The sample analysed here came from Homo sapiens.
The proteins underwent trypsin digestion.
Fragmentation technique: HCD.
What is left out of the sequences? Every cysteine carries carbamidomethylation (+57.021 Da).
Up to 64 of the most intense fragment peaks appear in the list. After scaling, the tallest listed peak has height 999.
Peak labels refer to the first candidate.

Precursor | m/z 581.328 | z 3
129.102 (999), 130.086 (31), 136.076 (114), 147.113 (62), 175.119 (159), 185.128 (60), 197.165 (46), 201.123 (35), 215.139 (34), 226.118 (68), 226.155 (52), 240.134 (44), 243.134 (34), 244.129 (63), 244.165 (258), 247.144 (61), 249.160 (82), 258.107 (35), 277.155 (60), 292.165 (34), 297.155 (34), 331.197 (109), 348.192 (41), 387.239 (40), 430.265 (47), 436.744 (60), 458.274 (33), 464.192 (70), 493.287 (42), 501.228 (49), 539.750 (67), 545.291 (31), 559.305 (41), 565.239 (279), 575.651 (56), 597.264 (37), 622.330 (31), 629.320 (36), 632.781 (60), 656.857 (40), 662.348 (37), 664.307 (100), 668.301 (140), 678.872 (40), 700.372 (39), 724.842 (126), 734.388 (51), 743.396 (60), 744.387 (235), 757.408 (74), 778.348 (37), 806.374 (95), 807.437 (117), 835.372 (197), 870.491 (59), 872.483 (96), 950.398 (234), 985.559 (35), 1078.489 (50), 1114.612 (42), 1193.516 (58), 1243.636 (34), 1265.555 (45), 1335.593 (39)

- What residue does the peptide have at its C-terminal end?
  Lysine (K)

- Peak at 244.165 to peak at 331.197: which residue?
  It works out to 87.032, which fits serine (S) (residue mass 87.032).

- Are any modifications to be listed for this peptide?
  Yes. To report: deamidation on Q3.

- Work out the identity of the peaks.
  - y1, 147.113
- y2, 244.165
- y3, 331.197
- y4, 430.265
- y5, 559.305
- y7, 744.387
- y8, 872.483
- y8^2+, 436.744
- y9, 985.559
- y9^2+, 493.287
- y10, 1114.612
- y11^2+, 622.330
- y12^2+, 678.872
- y13^2+, 743.396
- y14^2+, 807.437
- b2^2+, 129.102
- b6, 757.408
- b7, 870.491
- b11^2+, 656.857
- y1-17, 130.086
- y2-18, 226.155
- y13-18^2+, 734.388
- parent-17^3+, 575.651
- int(Q(deam)I-28), 215.139
- int(Q(deam)I), 243.134
- int(QE), 258.107

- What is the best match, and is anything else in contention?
  KKQ(deam)IEELKGQEVSPK - secure

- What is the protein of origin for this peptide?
  Ubiquitin carboxyl-terminal hydrolase isozyme L1 (UCHL1, P09936), residues 64 to 78.

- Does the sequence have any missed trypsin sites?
  3, located after K1, K2 and K8.

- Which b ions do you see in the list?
  b2, b6, b7 and b11.